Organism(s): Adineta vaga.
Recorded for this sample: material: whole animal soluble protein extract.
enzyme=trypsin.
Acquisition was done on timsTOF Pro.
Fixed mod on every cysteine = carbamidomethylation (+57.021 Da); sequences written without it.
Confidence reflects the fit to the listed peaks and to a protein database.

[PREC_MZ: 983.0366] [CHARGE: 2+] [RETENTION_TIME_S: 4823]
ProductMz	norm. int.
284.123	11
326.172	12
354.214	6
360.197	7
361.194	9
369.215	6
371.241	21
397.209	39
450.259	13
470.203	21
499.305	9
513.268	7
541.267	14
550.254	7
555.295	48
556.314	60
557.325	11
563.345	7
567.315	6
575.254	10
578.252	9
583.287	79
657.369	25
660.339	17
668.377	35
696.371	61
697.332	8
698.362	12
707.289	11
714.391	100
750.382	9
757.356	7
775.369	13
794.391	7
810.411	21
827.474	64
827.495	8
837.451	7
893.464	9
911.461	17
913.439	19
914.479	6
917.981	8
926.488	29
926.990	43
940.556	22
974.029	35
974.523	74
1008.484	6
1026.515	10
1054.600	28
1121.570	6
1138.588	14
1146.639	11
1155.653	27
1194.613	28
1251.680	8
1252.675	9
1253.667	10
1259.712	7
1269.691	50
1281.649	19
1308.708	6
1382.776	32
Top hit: LPDAWLNTNILGTGQPVR (very high, 99%)
Modifications: none; Chemical formula: C88H141N25O26; Precursor error: +5.4 ppm; Source protein: Sodefrin repeats A (B3VZZ2); Precursor neutral mass: 1964.059 Da; Order not shown by the fragments: P2-D3, P16-R18
Annotation:
371.24	y3
499.31	y4
556.31	y5
657.37	y6
714.39	y7
827.47	y8
940.56	y9
1054.60	y10
1155.65	y11
1269.69	y12
1382.78	y13
926.49	y17++
326.17	b3
397.21	b4
583.29	b5
696.37	b6
810.41	b7
911.46	b8
1138.59	b10
1251.68	b11
1308.71	b12
354.21	y3-NH3
1252.68	y12-NH3
917.98	y17-NH3++
1008.48	b9-NH3
1121.57	b10-NH3
369.22	a4
555.30	a5
668.38	a6
974.03	precursor-H2O++
974.52	precursor-NH3++
284.12	int PDA
470.20	int PDAW
697.33	int PDAWLN
926.99	y17++ iso1